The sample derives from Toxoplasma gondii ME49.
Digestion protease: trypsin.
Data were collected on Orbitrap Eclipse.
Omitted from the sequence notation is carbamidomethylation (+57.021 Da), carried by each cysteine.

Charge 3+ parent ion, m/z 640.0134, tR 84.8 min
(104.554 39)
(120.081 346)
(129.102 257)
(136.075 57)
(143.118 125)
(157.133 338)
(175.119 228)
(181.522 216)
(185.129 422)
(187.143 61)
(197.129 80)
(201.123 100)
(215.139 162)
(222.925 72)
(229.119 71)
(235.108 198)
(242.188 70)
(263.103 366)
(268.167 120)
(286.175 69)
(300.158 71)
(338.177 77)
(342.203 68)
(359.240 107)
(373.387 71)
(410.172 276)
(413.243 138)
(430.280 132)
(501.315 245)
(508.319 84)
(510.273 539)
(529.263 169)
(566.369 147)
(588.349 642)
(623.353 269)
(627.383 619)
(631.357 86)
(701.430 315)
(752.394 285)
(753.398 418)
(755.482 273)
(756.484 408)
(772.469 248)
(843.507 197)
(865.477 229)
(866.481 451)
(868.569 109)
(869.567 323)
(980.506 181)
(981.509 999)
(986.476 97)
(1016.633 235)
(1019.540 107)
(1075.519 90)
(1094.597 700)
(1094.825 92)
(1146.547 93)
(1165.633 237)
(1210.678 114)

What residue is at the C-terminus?
Arginine (R)

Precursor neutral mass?
1917.018 Da, calculated as (m/z − 1.00728) × 3.

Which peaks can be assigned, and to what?
175.119 = y(1) +R; 359.240 = y(3) +LA; 430.280 = y(4) +A; 501.315 = y(5) +A; 588.349 = y(6) +S; 701.430 = y(7) +L; 772.469 = y(8) +A; 843.507 = y(9) +A; 215.139 = b(2) +LT; 286.175 = b(3) +A; 1075.519 = b(12); 1146.547 = b(13) +A; 413.243 = y(4)-NH3; 197.129 = b(2)-H2O; 268.167 = b(3)-H2O; 986.476 = b(11)-H2O; 187.143 = a(2)

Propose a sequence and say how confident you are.
LTALTDGSGSTAAALSAALAR - firm